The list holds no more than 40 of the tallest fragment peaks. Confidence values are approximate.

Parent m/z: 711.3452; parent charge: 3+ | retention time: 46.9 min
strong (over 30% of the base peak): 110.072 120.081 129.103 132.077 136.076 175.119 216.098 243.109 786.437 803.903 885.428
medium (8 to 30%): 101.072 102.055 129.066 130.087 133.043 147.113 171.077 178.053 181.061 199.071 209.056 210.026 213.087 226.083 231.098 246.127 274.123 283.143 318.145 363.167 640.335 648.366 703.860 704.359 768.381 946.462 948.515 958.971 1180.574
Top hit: TNFYAEQGGQASDRGYLVR 90%
Elemental formula: C92H138N28O31
Monoisotopic mass: 2131.0083 Da
Error: +2.6 ppm
Share of listed intensity explained: 51%
Backbone bonds with an ion: 6 of 18
Protein: Alanine--tRNA ligase, mitochondrial (AARS2, Q5JTZ9)
Protein positions: 562-580
Taxon: Homo sapiens
Residues whose order the peaks leave open: T1-N2, Q7-V18
Identified fragments: 216.098 -> b2 | 175.119 -> y1 | 803.903 -> y15^2+ | 243.109 -> int(QGG) | 120.081 -> imm. F | 136.076 -> imm. Y | 885.428 -> y16^2+ | 363.167 -> b3 | 102.055 -> imm. E | 768.381 -> y14^2+ | 958.971 -> y17^2+ | 101.072 -> imm. Q | 704.359 -> y13^2+ isotope | 703.860 -> y13^2+ | 199.071 -> b2-NH3

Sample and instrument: Organism of origin: Homo sapiens. Conditions of this sample: material: colon tissue; method: LC-MS/MS, Q Exactive HF. Enzyme: trypsin. Fragmentation used: HCD.